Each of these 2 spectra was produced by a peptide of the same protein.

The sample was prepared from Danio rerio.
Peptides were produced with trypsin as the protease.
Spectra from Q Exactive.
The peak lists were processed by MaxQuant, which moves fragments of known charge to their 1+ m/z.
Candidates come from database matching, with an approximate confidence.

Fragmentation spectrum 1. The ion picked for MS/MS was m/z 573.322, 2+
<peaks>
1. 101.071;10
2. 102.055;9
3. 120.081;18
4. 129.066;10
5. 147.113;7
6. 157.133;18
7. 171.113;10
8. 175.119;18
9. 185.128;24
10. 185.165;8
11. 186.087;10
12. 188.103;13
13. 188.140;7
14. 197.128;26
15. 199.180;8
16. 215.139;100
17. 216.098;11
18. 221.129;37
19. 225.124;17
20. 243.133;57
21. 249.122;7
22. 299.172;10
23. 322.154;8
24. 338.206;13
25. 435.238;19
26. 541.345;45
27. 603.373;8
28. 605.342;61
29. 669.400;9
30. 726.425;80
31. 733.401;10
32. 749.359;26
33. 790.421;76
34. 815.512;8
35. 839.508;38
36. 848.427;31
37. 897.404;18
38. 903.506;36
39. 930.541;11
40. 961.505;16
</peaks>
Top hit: ELLGQGLLM(+15.99)R - 99%
Explained peaks: 175.119 -> y1 | 322.154 -> y2 | 435.238 -> y3 | 605.342 -> y5 | 733.401 -> y6 | 790.421 -> y7 | 903.506 -> y8 | 243.133 -> b2 | 541.345 -> y5-CH4SO | 669.400 -> y6-CH4SO | 726.425 -> y7-CH4SO | 839.508 -> y8-CH4SO | 225.124 -> b2-H2O | 338.206 -> b3-H2O | 102.055 -> a1 | 215.139 -> a2 | 171.113 -> LG internal | 186.087 -> GQ internal | 299.172 -> LGQ internal | 101.071 -> imm. Q

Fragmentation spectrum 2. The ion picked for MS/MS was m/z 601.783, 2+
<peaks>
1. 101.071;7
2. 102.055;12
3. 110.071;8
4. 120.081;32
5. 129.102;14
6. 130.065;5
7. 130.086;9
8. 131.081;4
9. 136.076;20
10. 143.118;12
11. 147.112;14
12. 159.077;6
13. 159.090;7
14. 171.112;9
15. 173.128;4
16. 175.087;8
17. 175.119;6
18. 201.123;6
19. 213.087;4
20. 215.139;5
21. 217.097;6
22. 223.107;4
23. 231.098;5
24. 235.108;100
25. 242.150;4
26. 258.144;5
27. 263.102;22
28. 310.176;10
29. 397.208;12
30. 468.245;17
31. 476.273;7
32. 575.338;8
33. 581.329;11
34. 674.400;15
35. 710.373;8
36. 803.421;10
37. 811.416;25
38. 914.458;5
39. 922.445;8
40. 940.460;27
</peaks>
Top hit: DFETEIASYK - 99%
Explained peaks: 147.112 -> y1 | 310.176 -> y2 | 397.208 -> y3 | 468.245 -> y4 | 581.329 -> y5 | 710.373 -> y6 | 811.416 -> y7 | 940.460 -> y8 | 263.102 -> b2 | 129.102 -> y1-H2O | 130.086 -> y1-NH3 | 922.445 -> y8-H2O | 235.108 -> a2 | 131.081 -> AS-CO internal | 159.077 -> AS internal | 213.087 -> ET-H2O internal | 231.098 -> ET internal | 102.055 -> imm. E | 120.081 -> imm. F | 136.076 -> imm. Y

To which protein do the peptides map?
Eukaryotic translation initiation factor 3 subunit C (eif3c, Q6PFQ2).

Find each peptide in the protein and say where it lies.
DFETEIASYK (151-160), ELLGQGLLMR (643-652).

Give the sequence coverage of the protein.
Residues covered: 20; residues in the protein: 926; coverage: 2%.